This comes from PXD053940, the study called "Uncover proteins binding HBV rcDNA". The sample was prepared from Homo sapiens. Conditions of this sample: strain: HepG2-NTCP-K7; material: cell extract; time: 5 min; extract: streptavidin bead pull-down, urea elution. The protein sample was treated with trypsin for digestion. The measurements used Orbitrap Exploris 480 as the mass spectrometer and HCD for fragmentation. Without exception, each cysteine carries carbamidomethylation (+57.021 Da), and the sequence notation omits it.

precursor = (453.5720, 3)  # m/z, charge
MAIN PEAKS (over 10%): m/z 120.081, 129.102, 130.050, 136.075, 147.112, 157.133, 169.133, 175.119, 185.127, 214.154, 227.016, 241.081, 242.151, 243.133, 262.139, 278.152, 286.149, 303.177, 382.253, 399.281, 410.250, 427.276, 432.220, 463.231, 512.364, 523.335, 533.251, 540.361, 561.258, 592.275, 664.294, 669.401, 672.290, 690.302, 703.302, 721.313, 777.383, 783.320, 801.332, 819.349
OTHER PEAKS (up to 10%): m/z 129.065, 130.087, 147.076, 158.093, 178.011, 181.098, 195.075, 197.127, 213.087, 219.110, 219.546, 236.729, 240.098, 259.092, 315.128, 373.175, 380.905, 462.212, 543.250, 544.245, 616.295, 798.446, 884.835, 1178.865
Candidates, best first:
* RK(+43.01)VLEEEEQR, moderate, 65%
* (+43.01)-RKVLEEEEQR, very weak, 25%
Too few site-determining ions to place the modification firmly.
From protein: Caldesmon (CALD1, Q05682) | Position in protein: 576-585 | Measured neutral mass: 1357.694 Da
Peak identities, taking the likeliest candidate:
  175.12 y1
  303.18 y2
  432.22 y3
  561.26 y4
  690.30 y5
  819.35 y6
  427.28 b3
  540.36 b4
  669.40 b5
  798.45 b6
  158.09 y1-NH3
  286.15 y2-NH3
  543.25 y4-H2O
  672.29 y5-H2O
  801.33 y6-H2O
  410.25 b3-NH3
  523.34 b4-NH3
  399.28 a3
  512.36 a4